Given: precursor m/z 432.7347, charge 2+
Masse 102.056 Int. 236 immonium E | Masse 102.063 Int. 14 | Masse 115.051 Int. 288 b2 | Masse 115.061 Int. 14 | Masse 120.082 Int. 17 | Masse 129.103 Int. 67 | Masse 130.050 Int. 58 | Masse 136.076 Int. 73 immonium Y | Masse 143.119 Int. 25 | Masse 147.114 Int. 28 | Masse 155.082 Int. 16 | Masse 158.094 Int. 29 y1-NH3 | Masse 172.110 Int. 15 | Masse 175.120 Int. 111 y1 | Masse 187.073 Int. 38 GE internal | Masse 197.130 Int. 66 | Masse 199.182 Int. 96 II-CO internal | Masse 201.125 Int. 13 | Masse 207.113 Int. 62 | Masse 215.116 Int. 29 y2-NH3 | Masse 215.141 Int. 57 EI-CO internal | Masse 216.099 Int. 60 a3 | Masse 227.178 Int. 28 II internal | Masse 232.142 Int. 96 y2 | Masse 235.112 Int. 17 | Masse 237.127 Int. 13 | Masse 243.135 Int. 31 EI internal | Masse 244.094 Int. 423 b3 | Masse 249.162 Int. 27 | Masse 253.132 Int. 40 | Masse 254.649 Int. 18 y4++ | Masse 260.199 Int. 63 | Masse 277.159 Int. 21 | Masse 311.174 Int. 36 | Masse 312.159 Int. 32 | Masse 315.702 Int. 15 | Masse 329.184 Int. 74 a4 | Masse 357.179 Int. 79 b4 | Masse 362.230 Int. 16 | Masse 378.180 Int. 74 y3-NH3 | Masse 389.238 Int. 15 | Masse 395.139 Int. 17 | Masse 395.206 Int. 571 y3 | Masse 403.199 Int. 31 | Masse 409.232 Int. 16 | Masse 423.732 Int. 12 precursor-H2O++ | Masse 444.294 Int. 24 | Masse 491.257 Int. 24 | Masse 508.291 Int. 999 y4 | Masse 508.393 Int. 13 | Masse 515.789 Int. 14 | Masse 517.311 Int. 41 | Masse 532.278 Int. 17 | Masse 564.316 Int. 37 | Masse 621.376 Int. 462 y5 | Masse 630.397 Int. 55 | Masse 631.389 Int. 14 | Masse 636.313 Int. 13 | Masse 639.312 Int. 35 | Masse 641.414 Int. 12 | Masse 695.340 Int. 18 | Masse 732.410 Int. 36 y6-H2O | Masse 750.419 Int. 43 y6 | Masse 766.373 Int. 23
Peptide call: GGEIIYGR [99%]
Mods: none
Theoretical neutral mass: 863.4501 Da
Precursor error: +5.5 ppm
Matched intensity: 78%
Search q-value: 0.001
Source protein: FAD-dependent protein C-terminal domain-containing protein (SAMN02745219_00819, A0A1M6D481)
Termini: one end was not made by the enzyme

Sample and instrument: Source species: Desulfofundulus sp. TPOSR. The sample: strain: TPOSR (DSM 110707); genome: GCF_011393055.1; material: cells; treatment: methanol (20 mM) as electron donor; time: mid-exponential phase. Protease for the digest: trypsin. Acquisition: HCD on Orbitrap Exploris 480.